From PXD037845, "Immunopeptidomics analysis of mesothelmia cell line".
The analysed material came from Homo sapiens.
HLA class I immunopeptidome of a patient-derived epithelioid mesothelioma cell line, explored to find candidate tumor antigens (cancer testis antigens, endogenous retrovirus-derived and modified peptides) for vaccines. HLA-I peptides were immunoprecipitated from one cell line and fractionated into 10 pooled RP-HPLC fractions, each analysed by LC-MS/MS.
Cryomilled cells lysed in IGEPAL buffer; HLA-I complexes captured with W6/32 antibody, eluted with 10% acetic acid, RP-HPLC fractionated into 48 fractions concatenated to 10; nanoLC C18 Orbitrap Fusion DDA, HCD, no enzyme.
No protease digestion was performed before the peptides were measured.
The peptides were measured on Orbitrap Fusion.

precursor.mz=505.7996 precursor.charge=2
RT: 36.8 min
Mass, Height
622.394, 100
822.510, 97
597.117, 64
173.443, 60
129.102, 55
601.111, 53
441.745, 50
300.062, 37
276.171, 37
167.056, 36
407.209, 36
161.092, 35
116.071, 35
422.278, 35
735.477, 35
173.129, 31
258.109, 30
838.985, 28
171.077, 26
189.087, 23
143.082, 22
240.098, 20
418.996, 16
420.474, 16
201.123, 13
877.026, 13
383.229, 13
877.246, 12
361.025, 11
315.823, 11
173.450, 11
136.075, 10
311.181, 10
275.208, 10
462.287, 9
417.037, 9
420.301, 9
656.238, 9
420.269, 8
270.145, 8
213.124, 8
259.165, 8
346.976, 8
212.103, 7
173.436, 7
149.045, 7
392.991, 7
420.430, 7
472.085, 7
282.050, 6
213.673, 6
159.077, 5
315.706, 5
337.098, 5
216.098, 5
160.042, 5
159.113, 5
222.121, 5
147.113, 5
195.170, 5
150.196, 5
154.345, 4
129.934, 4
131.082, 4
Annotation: y1-H2O at 129.10 | y1 at 147.11 | a2 at 161.09 | b2-H2O at 171.08 | b2 at 189.09 | b3-H2O at 258.11 | y2 at 275.21 | y3 at 422.28 | y8²⁺ at 462.29 | y5 at 622.39 | y6 at 735.48 | y7 at 822.51
Peptide call: STSISIFKK
Match confidence: 99%
PTMs: none
Chemical formula: C46H79N11O14
Error: +3.8 ppm
Share of listed intensity explained: 36%
Backbone bonds with an ion: 7 of 8
Species: Homo sapiens
Measured neutral mass: 1009.585 Da